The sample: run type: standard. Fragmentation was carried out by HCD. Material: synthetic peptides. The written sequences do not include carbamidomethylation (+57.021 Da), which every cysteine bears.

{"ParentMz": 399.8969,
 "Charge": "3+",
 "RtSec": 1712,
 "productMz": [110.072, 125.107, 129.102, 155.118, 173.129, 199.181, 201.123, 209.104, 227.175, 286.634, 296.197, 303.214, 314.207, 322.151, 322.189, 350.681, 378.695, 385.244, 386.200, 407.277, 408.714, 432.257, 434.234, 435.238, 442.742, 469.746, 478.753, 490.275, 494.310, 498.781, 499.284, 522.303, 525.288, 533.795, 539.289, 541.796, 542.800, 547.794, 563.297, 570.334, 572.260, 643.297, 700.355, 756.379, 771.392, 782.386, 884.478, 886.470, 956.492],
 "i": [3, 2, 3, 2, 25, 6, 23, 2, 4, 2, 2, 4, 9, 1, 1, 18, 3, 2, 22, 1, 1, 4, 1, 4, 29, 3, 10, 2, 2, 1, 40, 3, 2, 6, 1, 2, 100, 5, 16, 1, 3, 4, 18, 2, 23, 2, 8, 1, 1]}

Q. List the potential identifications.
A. LSLLAHMERK
Confidence: firm, 99%

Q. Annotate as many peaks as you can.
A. 110.07 imm H; 129.10 y1-H2O; 173.13 a2; 199.18 internal LL-CO; 201.12 b2; 209.10 internal AH; 227.18 internal LL; 296.20 b3-H2O; 303.21 y2; 314.21 b3; 322.19 internal LAH; 350.68 y5(2+); 385.24 internal SLLA; 386.20 y6(2+); 432.26 y3; 434.23 y7-NH3(2+); 442.74 y7(2+); 490.28 y8-H2O(2+); 499.28 y8(2+); 533.80 y9-H2O(2+); 542.80 y9(2+); 563.30 y4; 700.36 y5; 771.39 y6; 884.48 y7

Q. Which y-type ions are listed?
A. y2, y3, y4, y5, y6, y7, y8 and y9.

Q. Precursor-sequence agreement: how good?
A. Expected m/z 399.8973; deviation -0.9 ppm.

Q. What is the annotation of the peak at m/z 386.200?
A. The ion observed at m/z 386.200 is y6(2+). It represents the last 6 residues (AHMERK), charge 2+.

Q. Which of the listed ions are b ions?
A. b2 and b3.